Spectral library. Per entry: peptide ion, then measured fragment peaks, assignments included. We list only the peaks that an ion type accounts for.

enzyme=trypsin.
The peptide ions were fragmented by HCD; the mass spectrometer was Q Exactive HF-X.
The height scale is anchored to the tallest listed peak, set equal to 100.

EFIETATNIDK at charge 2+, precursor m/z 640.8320
(102.057 7)[a1]  (120.082 35)[F immonium]  (129.104 16)[y1-H2O]  (130.088 9)[y1-NH3]
(147.115 23)[y1]  (215.141 13)[internal IE-CO]  (216.101 7)[internal TN]  (243.136 26)[internal IE]
(249.126 100)[a2]  (259.111 29)[b2-H2O]  (262.143 39)[y2]  (277.121 73)[b2]
(372.194 22)[b3-H2O]  (375.228 11)[y3]  (390.207 8)[b3]  (489.272 20)[y4]
(493.769 7)[y9-H2O²⁺]  (590.321 32)[y5]  (661.360 34)[y6]  (691.333 47)[b6]
(762.408 86)[y7]  (873.443 29)[y8-H2O]  (891.452 90)[y8]  (1004.538 43)[y9]
Confidence: secure, 99%

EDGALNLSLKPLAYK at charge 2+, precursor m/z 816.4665
(129.104 32)[y1-H2O]  (130.088 15)[y1-NH3]  (136.077 19)[Y immonium]  (147.115 38)[y1]
(200.142 5)[internal LN-CO]  (201.125 6)[internal LS]  (227.069 11)[b2-H2O]  (228.137 17)[internal LN]
(242.153 8)[internal GAL]  (244.096 15)[internal DGA]  (282.184 11)[internal PLA]  (284.092 19)[b3-H2O]
(292.169 5)[y2-H2O]  (302.102 30)[b3]  (310.180 43)[y2]  (345.144 16)[a4]
(355.129 43)[b4-H2O]  (357.180 10)[internal DGAL]  (373.140 43)[b4]  (381.218 21)[y3]
(445.249 7)[internal PLAY]  (458.230 12)[a5]  (468.213 17)[b5-H2O]  (486.223 13)[b5]
(582.258 8)[b6-H2O]  (583.245 16)[b6-NH3]  (591.357 100)[y5]  (600.269 11)[b6]
(630.399 18)[y11²⁺]  (665.916 5)[y12²⁺]  (694.429 23)[y13²⁺]  (713.356 10)[b7]
(719.455 27)[y6]  (782.379 7)[b8-H2O]  (783.369 5)[b8-NH3]  (800.392 5)[b8]
(807.460 24)[parent-H2O²⁺]  (807.958 32)[parent-NH3²⁺]  (832.540 18)[y7]  (895.459 5)[b9-H2O]
(919.572 66)[y8]  (1032.660 30)[y9]  (1129.681 11)[y10-NH3]  (1146.702 47)[y10]
(1259.789 15)[y11]
Confidence: secure, 99%

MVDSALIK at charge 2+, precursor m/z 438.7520
(104.055 54)[M immonium]  (129.104 100)[y1-H2O]  (130.088 37)[y1-NH3]  (147.115 68)[y1]
(203.124 99)[a2]  (260.200 22)[y2]  (599.280 19)[b6-H2O]  (646.385 75)[y6]
(745.446 39)[y7]
Confidence: secure, 98%

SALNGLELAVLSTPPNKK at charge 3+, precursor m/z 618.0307
(129.104 50)[y1-H2O]  (130.088 32)[y1-NH3]  (131.083 100)[a2]  (147.115 76)[y1]
(159.078 70)[b2]  (244.169 21)[a3]  (583.363 85)[y5]  (648.890 17)[y12²⁺]
(684.414 24)[y6]  (733.944 31)[y14²⁺]  (771.447 49)[y7]  (790.963 46)[y15²⁺]
(847.511 20)[y16²⁺]  (884.532 47)[y8]  (983.599 30)[y9]  (1054.645 29)[y10]
Confidence: secure, 99%